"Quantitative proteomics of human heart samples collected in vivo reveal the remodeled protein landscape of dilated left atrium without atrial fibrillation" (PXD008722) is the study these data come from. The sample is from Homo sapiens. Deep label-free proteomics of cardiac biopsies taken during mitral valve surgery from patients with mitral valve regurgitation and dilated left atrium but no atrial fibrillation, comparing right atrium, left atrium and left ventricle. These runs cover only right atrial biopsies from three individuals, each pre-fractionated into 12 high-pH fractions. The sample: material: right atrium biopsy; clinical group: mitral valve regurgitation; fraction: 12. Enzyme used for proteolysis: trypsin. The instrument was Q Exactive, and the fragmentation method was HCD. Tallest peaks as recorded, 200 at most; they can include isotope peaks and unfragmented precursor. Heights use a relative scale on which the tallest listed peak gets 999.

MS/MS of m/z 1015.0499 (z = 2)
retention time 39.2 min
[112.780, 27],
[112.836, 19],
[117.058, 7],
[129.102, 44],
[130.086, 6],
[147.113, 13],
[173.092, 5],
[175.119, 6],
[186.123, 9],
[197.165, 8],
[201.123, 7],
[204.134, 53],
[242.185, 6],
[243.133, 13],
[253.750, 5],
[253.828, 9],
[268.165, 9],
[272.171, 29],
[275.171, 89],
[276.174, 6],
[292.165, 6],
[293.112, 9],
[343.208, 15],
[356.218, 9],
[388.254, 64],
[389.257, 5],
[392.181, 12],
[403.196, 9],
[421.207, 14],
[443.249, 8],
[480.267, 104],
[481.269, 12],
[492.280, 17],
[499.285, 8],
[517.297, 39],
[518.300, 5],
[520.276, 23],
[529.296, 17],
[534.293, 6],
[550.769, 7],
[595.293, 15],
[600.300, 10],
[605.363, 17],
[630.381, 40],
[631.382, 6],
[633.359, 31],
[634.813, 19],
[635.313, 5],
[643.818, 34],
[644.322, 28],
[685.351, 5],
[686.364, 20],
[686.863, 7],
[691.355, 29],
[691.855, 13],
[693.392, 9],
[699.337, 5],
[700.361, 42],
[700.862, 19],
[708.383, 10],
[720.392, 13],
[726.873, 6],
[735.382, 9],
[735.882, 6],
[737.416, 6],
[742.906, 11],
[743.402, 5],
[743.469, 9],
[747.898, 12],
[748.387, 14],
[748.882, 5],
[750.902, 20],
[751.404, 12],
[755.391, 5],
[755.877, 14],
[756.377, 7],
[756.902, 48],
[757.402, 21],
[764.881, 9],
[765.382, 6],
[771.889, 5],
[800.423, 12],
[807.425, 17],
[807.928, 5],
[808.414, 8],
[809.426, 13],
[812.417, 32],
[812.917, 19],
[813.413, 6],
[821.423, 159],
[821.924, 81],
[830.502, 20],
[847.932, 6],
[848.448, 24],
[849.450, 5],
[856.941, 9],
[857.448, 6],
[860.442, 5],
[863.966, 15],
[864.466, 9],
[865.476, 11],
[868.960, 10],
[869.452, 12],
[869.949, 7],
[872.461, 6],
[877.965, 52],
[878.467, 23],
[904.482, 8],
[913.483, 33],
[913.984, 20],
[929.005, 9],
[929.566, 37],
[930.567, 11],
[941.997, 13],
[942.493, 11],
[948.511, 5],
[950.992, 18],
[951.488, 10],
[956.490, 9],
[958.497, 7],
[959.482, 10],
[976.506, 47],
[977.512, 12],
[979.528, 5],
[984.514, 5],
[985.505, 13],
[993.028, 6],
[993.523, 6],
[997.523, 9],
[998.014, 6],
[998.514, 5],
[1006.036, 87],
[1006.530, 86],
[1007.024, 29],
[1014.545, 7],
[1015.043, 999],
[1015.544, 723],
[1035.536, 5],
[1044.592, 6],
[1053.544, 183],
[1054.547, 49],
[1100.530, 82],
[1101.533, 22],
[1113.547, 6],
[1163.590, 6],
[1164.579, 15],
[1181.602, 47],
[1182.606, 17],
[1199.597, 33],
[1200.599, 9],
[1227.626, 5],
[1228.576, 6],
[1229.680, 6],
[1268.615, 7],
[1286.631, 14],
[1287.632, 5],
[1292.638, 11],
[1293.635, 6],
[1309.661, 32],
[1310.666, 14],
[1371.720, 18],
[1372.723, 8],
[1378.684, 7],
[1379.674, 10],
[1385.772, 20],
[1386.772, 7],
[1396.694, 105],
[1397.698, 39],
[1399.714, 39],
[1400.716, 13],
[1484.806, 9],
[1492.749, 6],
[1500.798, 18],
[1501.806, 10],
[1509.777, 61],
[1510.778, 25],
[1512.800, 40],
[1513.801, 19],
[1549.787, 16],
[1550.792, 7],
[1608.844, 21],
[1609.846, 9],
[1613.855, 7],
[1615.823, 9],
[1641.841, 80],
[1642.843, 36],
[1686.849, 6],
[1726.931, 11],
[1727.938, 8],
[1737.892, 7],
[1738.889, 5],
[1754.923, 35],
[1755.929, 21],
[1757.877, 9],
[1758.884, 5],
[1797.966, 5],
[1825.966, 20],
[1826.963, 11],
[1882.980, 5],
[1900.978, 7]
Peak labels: 147.113: y1 +K | 204.134: y2 +G | 275.171: y3 +A | 388.254: y4 +I | 517.297: y5 +E | 630.381: y6 +L | 743.469: y7 +I | 830.502: y8 +S | 929.566: y9 +V | 1044.592: y10 +D | 1229.680: y12 +GQ | 1385.772: y13 +R | 693.392: y13++ | 1500.798: y14 +D | 750.902: y14++ | 1615.823: y15 +D | 808.414: y15++ | 872.461: y16++ +K | 929.005: y17++ +L | 979.528: y18++ +T | 173.092: b2 +AT | 529.296: b5 +LKD | 800.423: b7 +DR | 985.505: b9 +GQ | 1100.530: b10 +D | 550.769: b10++ | 1199.597: b11 +V | 600.300: b11++ | 1286.631: b12 +S | 643.818: b12++ | 1399.714: b13 +I | 700.361: b13++ | 1512.800: b14 +L | 756.902: b14++ | 1641.841: b15 +E | 821.423: b15++ | 1754.923: b16 +I | 877.965: b16++ | 1825.966: b17 +A | 913.483: b17++ | 1882.980: b18 +G | 941.997: b18++ | 129.102: y1-H2O | 130.086: y1-NH3 | 186.123: y2-H2O | 499.285: y5-H2O | 268.165: b3-H2O | 1268.615: b12-H2O | 634.813: b12-H2O++ | 691.355: b13-H2O++ | 747.898: b14-H2O++ | 748.387: b14-NH3++ | 812.417: b15-H2O++ | 1737.892: b16-NH3 | 868.960: b16-H2O++ | 869.452: b16-NH3++ | 904.482: b17-H2O++ | 1371.720: a13 | 1484.806: a14 | 1613.855: a15 | 1726.931: a16 | 1797.966: a17 | 1006.036: prec-H2O++ | 1015.043: prec++ | 201.123: int. SI | 242.185: int. LK | 243.133: int. LE | 356.218: int. ILE | 443.249: int. SILE | 276.174: y3 isotope | 389.257: y4 isotope | 518.300: y5 isotope | 631.382: y6 isotope | 635.313: b12-H2O++ isotope | 644.322: b12++ isotope | 691.855: b13-H2O++ isotope | 700.862: b13++ isotope | 748.882: b14-NH3++ isotope | 751.404: y14++ isotope | 757.402: b14++ isotope | 812.917: b15-H2O++ isotope | 813.413: b15-H2O++ 2nd isotope | 821.924: b15++ isotope | 869.949: b16-NH3++ isotope | 878.467: b16++ isotope | 913.984: b17++ isotope | 930.567: y9 isotope | 942.493: b18++ isotope | 1006.530: prec-H2O++ isotope | 1007.024: prec-H2O++ 2nd isotope | 1015.544: prec++ isotope | 1101.533: b10 isotope | 1200.599: b11 isotope | 1287.632: b12 isotope | 1372.723: a13 isotope | 1386.772: y13 isotope | 1400.716: b13 isotope | 1501.806: y14 isotope | 1513.801: b14 isotope | 1642.843: b15 isotope | 1727.938: a16 isotope | 1738.889: b16-NH3 isotope | 1755.929: b16 isotope | 1826.963: b17 isotope
First choice: ATLKDDRGQDVSILEIAGK
Conf.: confident
Elemental formula: C86H149N25O31 | Explained intensity: 72% | Bond coverage: 17 of 18 | Taxon: Homo sapiens | Precursor neutral mass: 2028.085 Da | Stretches of unproven order: G8-Q9
Probable second peptide in the scan: KYEVLSQQPFTLDHAPR [z=2] - 175.119: y1 | 272.171: y2 | 292.165: b2 | 343.208: y3 | 421.207: b3 | 480.267: y4 | 520.276: b4 | 595.293: y5 | 633.359: b5 | 720.392: b6 | 809.426: y7 | 848.448: b7 | 956.490: y8 | 976.506: b8 | 1053.544: y9 | 1181.602: y10 | 1309.661: y11 | 1396.694: y12 | 1509.777: y13 | 1549.787: b13 | 1608.844: y14 | 1686.849: b14 | 1757.877: b15